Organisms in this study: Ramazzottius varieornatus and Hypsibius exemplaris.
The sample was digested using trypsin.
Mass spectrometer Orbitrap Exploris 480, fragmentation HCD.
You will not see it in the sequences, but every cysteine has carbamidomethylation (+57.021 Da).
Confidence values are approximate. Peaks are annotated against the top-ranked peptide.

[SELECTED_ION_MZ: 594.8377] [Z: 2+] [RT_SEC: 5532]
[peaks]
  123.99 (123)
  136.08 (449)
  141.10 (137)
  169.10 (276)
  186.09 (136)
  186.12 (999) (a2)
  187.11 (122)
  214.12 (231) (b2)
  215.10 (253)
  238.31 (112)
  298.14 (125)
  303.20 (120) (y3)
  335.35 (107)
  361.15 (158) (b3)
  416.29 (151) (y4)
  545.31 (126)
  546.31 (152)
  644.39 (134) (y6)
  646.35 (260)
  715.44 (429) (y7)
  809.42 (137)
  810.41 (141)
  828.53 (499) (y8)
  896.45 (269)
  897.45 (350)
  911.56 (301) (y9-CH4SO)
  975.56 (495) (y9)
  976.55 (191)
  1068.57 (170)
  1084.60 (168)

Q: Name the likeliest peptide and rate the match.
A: NVM(ox)LADLIGVK
Match confidence: confident, 99%
Probably co-isolated: VDTVGQLGLSYTQELR/3 at m/z 593.65, with b2 215.10, y4 545.31, y5 646.35, y6 809.42, y7 896.45